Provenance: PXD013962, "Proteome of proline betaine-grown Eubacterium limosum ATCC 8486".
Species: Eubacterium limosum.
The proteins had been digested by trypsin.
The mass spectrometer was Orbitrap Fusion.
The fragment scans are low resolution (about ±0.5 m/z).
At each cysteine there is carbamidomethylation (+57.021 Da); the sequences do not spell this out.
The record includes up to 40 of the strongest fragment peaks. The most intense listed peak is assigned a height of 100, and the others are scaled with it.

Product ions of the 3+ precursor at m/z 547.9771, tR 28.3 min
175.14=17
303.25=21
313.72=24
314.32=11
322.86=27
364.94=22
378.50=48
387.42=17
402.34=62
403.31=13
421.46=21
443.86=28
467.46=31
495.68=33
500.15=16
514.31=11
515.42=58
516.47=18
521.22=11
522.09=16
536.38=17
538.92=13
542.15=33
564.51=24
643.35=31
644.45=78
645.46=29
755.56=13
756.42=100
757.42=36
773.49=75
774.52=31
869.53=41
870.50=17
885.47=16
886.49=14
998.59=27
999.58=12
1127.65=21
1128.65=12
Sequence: IERDELLEELVKR
Confidence in the match: firm
Chemical formula: C71H124N20O24
Matched intensity: 79%
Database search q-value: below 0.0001
Neutral mass: 1640.909 Da
Stretches of unproven order: I1-E2, R3-D4
Fragment assignments: b6 = 756.42; y5 = 644.45; y6 = 773.49; y3 = 402.34; y4 = 515.42; b6 2+ or y6-H2O 2+ = 378.50; b7 = 869.53; b6 13C = 757.42; p-H2O 3+ = 542.15; y11 3+ = 467.46; b5 = 643.35; y6 13C = 774.52; y5 13C = 645.46; y7 2+ = 443.86; y5 2+ = 322.86; b8 = 998.59; b9 2+ = 564.51; y2 = 303.25; b9 = 1127.65; y4 13C = 516.47; y1 = 175.14; y6 2+ = 387.42; b7 13C = 870.50; b8 2+ or y8 2+ = 500.15; y3 13C = 403.31; b4 = 514.31